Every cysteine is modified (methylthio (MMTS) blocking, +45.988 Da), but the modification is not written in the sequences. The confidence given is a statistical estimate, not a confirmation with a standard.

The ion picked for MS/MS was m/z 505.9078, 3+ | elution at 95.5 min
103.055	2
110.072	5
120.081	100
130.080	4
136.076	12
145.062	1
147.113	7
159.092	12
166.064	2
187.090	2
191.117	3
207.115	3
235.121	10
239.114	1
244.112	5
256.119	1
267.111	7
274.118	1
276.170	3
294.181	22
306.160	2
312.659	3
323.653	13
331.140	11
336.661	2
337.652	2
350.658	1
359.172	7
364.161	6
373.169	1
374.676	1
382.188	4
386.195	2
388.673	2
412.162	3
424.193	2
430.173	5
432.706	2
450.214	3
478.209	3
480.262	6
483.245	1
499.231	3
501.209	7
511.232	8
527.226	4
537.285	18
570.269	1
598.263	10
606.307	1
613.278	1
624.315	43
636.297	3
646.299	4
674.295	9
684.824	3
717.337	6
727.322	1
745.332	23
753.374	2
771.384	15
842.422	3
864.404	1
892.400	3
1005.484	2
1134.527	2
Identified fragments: 110.072 -> H immonium, 120.081 -> F immonium, 136.076 -> Y immonium, 145.062 -> int SG, 147.113 -> y1, 159.092 -> W immonium, 235.121 -> int PH, 239.114 -> int HE-CO, 256.119 -> b4(2+), 267.111 -> int HE, 276.170 -> y2-H2O, 294.181 -> y2, 312.659 -> y5(2+), 331.140 -> int SGW, 337.652 -> b5(2+), 364.161 -> b6-H2O(2+), 373.169 -> b6(2+), 382.188 -> b3, 386.195 -> y6(2+), 412.162 -> int HEY-H2O, 430.173 -> int HEY, 478.209 -> int FSGW, 480.262 -> y3, 501.209 -> int HEYA, 511.232 -> b4, 527.226 -> int PHEY, 537.285 -> y4, 598.263 -> int PHEYA, 606.307 -> y5-H2O, 624.315 -> y5, 636.297 -> y10(2+), 646.299 -> a5, 674.295 -> b5, 684.824 -> y11(2+), 717.337 -> a6, 727.322 -> b6-H2O, 745.332 -> b6, 753.374 -> y6-H2O, 771.384 -> y6, 842.422 -> y7, 864.404 -> a7, 892.400 -> b7, 1005.484 -> y8, 1134.527 -> y9
Best match: FPHEYAFSGWFK
Match confidence: very high
Modified residues: none
Elemental formula: C77H94N16O17
Theoretical neutral mass: 1514.6983 Da
Matched intensity: 86%
Backbone bonds with an ion: 11 of 11

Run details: Origin (species): Paramecium triaurelia. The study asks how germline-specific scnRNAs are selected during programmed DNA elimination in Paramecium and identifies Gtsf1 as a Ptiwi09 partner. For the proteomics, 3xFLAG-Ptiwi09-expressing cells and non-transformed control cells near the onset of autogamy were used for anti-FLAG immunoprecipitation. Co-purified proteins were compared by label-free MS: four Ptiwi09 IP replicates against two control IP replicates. Proteins were proteolysed with trypsin. Measured on LTQ Orbitrap Elite.